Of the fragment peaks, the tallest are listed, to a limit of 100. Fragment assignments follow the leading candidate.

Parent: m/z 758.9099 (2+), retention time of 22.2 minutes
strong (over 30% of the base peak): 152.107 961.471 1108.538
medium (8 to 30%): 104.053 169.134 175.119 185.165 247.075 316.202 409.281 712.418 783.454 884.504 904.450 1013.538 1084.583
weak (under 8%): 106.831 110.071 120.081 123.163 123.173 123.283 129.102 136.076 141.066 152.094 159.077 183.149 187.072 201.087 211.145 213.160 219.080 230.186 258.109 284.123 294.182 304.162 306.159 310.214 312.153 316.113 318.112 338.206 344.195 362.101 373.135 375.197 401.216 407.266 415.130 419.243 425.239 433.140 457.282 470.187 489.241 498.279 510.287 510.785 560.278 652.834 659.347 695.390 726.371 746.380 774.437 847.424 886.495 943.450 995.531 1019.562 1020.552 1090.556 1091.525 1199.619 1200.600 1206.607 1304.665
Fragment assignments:
175.119  y1
304.162  y2
375.197  y3
489.241  y4
560.278  y5
659.347  y6
746.380  y7
847.424  y8
904.450  y9
961.471  y10
1108.538  y11
1304.665  y12
652.834  y12++
213.160  b2
409.281  b3
943.450  y10-H2O
185.165  a2
401.216  int(K(+68.03)FG)
457.282  int(LK(+68.03)F)
120.081  immonium F
First choice: VLK(+68.03)FGGTSVANAER (0.99)
PTMs: crotonylation on K3 | Mass error: +0.5 ppm | Share of listed intensity explained: 34% | Bond coverage: 12 of 13 | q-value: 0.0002

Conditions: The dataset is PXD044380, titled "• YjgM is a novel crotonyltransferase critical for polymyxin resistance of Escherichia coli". The analysed material came from Escherichia coli. The sample: material: whole-cell protein; genotype: wild type; extract: crotonyl-lysine peptide enrichment. Peptides were generated by digestion with trypsin. Spectra were recorded on Q Exactive using HCD fragmentation.